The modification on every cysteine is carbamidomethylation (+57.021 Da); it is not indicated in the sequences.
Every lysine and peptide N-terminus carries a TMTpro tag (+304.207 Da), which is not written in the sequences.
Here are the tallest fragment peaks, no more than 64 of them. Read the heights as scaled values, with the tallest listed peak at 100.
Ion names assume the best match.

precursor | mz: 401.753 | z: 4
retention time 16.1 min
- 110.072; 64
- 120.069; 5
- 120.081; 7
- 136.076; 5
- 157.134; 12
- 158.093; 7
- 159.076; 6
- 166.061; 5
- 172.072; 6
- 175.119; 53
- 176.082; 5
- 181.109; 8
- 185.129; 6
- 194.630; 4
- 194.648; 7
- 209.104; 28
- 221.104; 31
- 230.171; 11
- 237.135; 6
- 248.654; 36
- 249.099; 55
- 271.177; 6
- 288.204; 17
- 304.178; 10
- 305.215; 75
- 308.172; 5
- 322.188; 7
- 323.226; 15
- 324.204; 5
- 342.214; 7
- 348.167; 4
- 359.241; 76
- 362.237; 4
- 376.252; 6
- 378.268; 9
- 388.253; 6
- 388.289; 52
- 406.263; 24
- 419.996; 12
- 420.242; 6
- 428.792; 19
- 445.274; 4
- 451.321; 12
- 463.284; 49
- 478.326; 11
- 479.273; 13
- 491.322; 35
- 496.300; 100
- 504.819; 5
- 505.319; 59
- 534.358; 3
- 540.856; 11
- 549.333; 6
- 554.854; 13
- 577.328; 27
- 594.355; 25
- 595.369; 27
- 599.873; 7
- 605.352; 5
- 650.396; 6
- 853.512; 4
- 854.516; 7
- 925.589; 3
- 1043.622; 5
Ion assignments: 175.119 -> y1 +R, 288.204 -> y2 +I, 359.241 -> y3 +A, 496.300 -> y4 +H, 248.654 -> y4(2+), 595.369 -> y5 +V, 599.873 -> y8(2+) +GNK, 406.263 -> b1 +T, 463.284 -> b2 +G, 577.328 -> b3 +N, 505.319 -> b4(2+) +K, 554.854 -> b5(2+) +V, 158.093 -> y1-17, 271.177 -> y2-17, 342.214 -> y3-17, 479.273 -> y4-17, 445.274 -> b2-18, 378.268 -> a1, 549.333 -> a3, 157.134 -> int. AI-28, 172.072 -> int. GN, 181.109 -> int. HA-28, 185.129 -> int. AI, 209.104 -> int. HA, 237.135 -> int. VH, 308.172 -> int. VHA, 322.188 -> int. HAI, 110.072 -> immonium H, 305.215 -> whole tag
Top candidate: TGNKVHAIR
ID confidence: confident
Mods: only the fixed ones; Elemental formula: C58[13C]14H124N18[15N]4O18; Monoisotopic mass: 1602.9815 Da; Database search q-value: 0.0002; Order not fixed by the main ion series: none

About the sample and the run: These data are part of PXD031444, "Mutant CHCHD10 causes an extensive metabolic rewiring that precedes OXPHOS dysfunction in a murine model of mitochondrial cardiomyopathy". The sample analysed here came from Mus musculus. The sample: material: heart. The proteins were cleaved with trypsin. Instrument: Orbitrap Fusion Lumos, HCD.